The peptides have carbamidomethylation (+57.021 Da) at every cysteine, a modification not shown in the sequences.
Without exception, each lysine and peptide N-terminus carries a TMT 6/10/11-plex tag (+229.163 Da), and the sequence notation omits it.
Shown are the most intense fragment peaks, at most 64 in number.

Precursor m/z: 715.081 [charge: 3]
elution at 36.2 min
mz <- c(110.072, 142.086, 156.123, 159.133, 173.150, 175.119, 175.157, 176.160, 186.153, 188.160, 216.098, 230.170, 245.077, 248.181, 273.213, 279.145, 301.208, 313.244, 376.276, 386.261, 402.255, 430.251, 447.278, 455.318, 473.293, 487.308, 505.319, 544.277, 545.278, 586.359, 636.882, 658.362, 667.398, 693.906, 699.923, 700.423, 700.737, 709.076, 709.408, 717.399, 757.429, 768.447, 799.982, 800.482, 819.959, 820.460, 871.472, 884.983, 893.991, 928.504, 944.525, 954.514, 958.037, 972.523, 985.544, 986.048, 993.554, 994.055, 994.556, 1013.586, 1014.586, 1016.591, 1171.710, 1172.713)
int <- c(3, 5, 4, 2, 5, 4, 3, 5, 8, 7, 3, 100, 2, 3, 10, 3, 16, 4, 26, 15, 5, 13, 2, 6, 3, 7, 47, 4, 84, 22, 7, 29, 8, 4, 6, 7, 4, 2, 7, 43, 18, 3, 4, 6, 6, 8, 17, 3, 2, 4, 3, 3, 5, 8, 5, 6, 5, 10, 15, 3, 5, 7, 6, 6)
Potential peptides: {"AEDIVNTPKPDEK": "99%"}
Chemical formula: C86[13C]12H162N19[15N]3O30 | Monoisotopic mass: 2142.2141 Da | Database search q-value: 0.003 | Protein: Alpha-actinin-3 (Actn3, O88990) | Location: 237-249 | Taxon: Mus musculus | Measured neutral mass: 2142.221 Da | Peptide ends: one end was not made by the enzyme
Assigned peaks: 216.098 (int NT), 230.170 (whole tag), 245.077 (int ED), 273.213 (a(1)), 301.208 (b(1)), 376.276 (y(1)), 402.255 (a(2)), 430.251 (b(2)), 455.318 (int PK), 487.308 (y(2)-H2O), 505.319 (y(2)), 545.278 (b(3)), 586.359 (y(6)++), 636.882 (y(7)++), 658.362 (b(4)), 667.398 (int PKPD), 693.906 (y(8)++), 709.076 (prec-H2O+++), 709.408 (prec-NH3+++), 717.399 (y(4)), 757.429 (b(5)), 799.982 (y(10)++), 800.482 (y(10)++ isotope), 819.959 (b(11)++), 820.460 (b(11)++ isotope), 871.472 (b(6)), 944.525 (a(7)), 954.514 (b(7)-H2O), 972.523 (b(7)), 1171.710 (y(6)), 1172.713 (y(6) isotope)

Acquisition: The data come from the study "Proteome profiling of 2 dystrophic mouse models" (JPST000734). The biological source of the sample is Mus musculus. Sample details: strain: C57BL/6 background; material: tibialis anterior muscle; health: mixed: healthy and Duchenne muscular dystrophy models; time: 16 weeks of age; multiplexed genotypes: wild type, mdx, mdx52 (3 mice each); fraction: IEF fraction 37. Digested with trypsin. Spectra were recorded on Q Exactive using HCD fragmentation.